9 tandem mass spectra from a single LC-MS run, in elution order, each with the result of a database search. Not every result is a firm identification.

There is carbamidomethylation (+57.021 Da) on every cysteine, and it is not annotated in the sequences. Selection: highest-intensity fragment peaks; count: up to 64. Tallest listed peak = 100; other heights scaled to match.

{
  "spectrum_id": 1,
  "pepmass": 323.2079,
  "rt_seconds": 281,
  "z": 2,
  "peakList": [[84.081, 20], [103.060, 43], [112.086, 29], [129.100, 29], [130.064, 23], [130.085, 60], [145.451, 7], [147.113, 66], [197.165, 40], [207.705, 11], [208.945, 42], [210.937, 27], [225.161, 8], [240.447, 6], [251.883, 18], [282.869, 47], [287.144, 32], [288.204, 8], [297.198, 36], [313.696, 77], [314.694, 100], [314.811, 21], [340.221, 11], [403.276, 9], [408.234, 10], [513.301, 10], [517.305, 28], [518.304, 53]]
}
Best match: no reliable match

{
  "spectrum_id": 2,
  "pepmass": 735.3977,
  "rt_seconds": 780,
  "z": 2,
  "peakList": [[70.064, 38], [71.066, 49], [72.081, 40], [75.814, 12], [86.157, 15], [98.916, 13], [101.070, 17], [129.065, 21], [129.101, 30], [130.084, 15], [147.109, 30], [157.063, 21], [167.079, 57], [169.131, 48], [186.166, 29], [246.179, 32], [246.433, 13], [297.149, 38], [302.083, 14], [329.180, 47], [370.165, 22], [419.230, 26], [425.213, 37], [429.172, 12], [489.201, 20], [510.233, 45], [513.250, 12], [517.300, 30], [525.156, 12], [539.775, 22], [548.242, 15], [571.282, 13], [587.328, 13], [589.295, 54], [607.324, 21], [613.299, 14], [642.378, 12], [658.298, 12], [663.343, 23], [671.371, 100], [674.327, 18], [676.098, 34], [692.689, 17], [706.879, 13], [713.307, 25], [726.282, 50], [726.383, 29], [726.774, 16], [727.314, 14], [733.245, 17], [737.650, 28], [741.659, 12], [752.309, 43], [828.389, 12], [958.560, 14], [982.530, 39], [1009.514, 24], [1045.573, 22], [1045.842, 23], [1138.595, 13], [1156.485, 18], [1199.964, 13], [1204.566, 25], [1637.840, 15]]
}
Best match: GAPAQSCRPVLSVK - firm
What each peak is: 70.064 immonium P, 72.081 immonium V, 101.070 a2, 129.065 b2, 129.101 y1-H2O, 130.084 y1-NH3, 246.179 y2, 425.213 b5, 587.328 y10^2, 671.371 y12^2, 706.879 y13^2, 726.383 p-H2O^2, 828.389 b8, 958.560 y8, 1045.573 y9

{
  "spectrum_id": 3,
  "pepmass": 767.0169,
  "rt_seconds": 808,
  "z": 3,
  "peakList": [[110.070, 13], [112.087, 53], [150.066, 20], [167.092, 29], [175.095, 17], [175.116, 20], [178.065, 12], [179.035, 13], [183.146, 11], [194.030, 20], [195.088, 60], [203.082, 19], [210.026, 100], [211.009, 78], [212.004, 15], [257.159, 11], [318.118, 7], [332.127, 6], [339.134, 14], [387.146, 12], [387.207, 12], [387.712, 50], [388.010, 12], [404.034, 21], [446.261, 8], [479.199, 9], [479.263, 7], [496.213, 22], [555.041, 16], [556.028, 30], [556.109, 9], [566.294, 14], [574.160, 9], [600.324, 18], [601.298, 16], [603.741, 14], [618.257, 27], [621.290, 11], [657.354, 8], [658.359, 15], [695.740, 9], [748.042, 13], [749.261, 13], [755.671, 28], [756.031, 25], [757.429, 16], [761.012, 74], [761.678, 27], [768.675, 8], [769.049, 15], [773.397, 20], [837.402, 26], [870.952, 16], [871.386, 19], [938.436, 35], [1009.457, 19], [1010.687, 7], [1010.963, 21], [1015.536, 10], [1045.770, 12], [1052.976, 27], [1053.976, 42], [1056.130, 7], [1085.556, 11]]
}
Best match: GHSGSAEGALEVCVGDQAQDRR - good
What each peak is: 110.070 immonium H, 112.087 immonium R-NH3, 167.092 a2, 175.116 y1, 195.088 b2, 339.134 b4, 387.207 y6^2, 479.199 b6-H2O, 761.012 p-H2O^3, 773.397 y6, 837.402 y15^2, 871.386 y7-NH3, 1009.457 y19^2, 1052.976 y20^2, 1053.976 b21-H2O^2

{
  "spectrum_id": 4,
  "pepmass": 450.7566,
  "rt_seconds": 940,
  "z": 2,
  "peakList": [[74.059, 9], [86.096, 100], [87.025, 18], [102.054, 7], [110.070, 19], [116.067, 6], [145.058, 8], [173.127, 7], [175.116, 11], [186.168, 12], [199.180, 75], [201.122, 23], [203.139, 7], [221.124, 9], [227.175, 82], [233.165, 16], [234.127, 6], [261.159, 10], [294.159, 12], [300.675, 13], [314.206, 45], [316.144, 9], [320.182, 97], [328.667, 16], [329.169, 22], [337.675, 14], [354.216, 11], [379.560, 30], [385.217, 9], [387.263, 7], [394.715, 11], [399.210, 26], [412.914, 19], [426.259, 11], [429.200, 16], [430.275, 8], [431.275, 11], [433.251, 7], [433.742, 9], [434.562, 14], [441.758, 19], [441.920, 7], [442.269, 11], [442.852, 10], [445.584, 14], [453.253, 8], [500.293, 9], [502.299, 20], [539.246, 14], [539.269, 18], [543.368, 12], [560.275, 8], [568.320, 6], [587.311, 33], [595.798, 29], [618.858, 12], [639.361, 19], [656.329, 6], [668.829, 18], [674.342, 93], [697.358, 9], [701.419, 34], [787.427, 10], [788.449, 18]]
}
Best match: LLSPDSIR - good
What each peak is: 86.096 immonium L/I, 173.127 internal-LS-CO, 175.116 y1, 199.180 a2, 201.122 internal-LS, 227.175 b2, 294.159 y5^2, 314.206 b3, 328.667 y6-H2O^2, 337.675 y6^2, 385.217 y7-H2O^2, 441.758 p-H2O^2, 587.311 y5, 656.329 y6-H2O, 674.342 y6, 787.427 y7

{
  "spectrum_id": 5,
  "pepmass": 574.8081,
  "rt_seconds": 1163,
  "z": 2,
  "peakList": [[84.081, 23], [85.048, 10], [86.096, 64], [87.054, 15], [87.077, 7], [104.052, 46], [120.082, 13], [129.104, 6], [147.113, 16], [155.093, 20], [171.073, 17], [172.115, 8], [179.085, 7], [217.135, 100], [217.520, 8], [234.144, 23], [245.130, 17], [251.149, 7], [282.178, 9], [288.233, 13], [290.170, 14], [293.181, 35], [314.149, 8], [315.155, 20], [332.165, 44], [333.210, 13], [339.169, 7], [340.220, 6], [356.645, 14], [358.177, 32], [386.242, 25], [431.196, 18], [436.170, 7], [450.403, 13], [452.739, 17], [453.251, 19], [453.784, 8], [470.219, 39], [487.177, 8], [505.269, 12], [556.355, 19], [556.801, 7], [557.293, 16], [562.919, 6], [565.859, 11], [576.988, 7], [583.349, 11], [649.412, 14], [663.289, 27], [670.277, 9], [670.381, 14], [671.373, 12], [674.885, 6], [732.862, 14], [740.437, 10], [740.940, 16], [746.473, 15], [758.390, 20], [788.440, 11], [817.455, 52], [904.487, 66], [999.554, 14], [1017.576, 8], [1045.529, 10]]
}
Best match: MISFSHLVSK - firm
What each peak is: 84.081 immonium K-NH3, 86.096 immonium L/I, 104.052 immonium M, 120.082 immonium F, 147.113 y1, 217.135 a2, 234.144 y2, 245.130 b2, 251.149 internal-HL, 314.149 b3-H2O, 332.165 b3, 333.210 y3, 583.349 y5, 670.381 y6, 817.455 y7, 904.487 y8, 999.554 y9-H2O, 1017.576 y9

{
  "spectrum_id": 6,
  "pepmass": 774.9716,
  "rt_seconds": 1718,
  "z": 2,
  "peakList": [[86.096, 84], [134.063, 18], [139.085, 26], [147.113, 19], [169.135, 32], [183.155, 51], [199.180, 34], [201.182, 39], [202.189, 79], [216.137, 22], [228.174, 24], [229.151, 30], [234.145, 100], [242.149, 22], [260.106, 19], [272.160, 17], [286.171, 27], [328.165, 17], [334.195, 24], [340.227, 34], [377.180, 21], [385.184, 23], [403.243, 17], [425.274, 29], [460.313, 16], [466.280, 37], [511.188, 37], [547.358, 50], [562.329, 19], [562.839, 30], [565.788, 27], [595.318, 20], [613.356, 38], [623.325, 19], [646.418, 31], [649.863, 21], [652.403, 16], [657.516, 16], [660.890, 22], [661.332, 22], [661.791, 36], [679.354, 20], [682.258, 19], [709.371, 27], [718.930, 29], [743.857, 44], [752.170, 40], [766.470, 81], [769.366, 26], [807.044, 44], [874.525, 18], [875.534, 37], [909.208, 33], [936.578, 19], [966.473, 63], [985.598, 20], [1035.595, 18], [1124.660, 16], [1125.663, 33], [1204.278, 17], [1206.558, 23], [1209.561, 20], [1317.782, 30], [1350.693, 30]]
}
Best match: LPLTHDLLVSLLSK - firm
What each peak is: 86.096 immonium L/I, 147.113 y1, 216.137 y2-H2O, 234.145 y2, 425.274 b4, 460.313 y4, 562.329 b5, 562.839 y10^2, 613.356 y11^2, 646.418 y6, 660.890 y12-H2O^2, 766.470 p-NH3^2, 1124.660 y10

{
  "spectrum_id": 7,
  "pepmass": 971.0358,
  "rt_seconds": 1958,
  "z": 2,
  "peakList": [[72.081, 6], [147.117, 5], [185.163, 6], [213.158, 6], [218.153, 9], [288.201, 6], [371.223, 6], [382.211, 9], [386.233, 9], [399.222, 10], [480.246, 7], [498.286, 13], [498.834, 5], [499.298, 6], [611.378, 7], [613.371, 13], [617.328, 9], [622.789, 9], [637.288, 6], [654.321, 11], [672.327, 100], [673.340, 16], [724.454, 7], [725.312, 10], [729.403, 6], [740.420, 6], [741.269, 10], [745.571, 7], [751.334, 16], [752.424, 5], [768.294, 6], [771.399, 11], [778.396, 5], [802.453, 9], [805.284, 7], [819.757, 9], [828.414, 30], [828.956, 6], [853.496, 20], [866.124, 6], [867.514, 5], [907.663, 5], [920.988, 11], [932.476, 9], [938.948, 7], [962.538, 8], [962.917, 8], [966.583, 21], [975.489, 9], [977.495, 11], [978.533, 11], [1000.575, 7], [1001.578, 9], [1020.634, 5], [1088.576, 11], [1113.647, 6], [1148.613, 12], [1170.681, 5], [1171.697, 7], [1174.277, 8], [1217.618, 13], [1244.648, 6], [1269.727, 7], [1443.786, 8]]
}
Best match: ADVIVIIELFGVPNDQAK - firm
What each peak is: 72.081 immonium V, 185.163 internal-VI-CO, 213.158 internal-VI, 218.153 y2, 399.222 b4, 498.286 b5, 611.378 b6, 654.321 y6-H2O, 672.327 y6, 724.454 b7, 771.399 y7, 828.414 y8, 853.496 b8, 962.538 p-NH3^2, 966.583 b9, 975.489 y9, 1088.576 y10, 1113.647 b10, 1170.681 b11, 1217.618 y11, 1269.727 b12, 1443.786 y13

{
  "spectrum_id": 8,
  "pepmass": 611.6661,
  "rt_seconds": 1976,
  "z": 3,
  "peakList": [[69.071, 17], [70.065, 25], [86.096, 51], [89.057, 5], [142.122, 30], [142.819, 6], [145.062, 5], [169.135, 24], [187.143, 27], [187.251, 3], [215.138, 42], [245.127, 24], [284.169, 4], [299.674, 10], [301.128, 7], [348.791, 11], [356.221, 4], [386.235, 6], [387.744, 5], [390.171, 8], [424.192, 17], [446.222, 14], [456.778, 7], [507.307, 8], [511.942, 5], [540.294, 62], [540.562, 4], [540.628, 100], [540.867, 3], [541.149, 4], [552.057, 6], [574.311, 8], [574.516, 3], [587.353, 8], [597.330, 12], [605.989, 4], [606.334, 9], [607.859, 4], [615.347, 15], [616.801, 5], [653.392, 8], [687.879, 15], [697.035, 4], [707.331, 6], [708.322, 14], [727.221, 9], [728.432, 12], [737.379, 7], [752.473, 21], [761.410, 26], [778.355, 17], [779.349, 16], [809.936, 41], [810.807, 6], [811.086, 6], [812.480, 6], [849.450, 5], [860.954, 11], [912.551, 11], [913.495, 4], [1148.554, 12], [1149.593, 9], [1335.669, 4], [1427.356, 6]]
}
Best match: LTPFILGSLIAMYEHK - firm
What each peak is: 70.065 immonium P, 86.096 immonium L/I, 187.143 a2, 215.138 b2, 284.169 y2, 446.222 y7^2, 540.294 y14^3, 540.628 y14^3 isotope, 605.989 p-NH3^3, 615.347 internal-PFILGS, 687.879 y12^2, 707.331 y5, 761.410 y13^2, 778.355 y6, 809.936 y14^2, 1148.554 y10

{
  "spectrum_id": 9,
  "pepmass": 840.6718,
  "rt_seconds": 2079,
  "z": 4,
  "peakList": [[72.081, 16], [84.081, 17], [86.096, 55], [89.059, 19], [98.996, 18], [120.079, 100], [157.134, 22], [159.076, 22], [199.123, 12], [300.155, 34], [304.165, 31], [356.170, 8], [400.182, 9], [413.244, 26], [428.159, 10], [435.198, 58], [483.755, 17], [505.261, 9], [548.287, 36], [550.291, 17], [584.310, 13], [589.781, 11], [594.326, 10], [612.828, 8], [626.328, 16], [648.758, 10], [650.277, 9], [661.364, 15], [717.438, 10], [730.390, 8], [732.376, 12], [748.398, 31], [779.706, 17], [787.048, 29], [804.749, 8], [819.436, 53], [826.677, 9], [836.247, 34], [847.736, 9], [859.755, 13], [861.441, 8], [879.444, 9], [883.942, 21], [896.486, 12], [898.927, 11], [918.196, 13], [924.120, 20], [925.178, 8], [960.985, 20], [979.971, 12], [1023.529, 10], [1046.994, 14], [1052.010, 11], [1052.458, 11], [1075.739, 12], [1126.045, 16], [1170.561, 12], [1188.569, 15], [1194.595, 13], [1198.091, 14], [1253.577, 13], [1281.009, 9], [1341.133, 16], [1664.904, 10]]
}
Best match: LADLCTGLQGFLIFHSFGGGTGSGFASLLMER - good
What each peak is: 86.096 immonium L/I, 120.079 immonium F, 157.134 a2, 159.076 internal-TG, 300.155 b3, 304.165 y2, 413.244 b4, 435.198 y3, 483.755 y8^2, 548.287 y4, 661.364 y5, 730.390 y6-H2O, 748.398 y6, 819.436 y7, 960.985 b17^2, 1023.529 y9, 1188.569 b24-H2O^2, 1194.595 y23^2, 1341.133 b27-H2O^2

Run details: The material is from Equus caballus. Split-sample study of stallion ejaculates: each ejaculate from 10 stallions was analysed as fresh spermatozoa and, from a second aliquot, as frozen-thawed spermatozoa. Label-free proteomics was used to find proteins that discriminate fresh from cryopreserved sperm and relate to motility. Conditions of this sample: material: spermatozoa; method: reversed-phase UHPLC, positive ESI, Q-TOF, auto MS/MS, label-free. Proteolytic enzyme: trypsin. The peptide ions were fragmented by CID.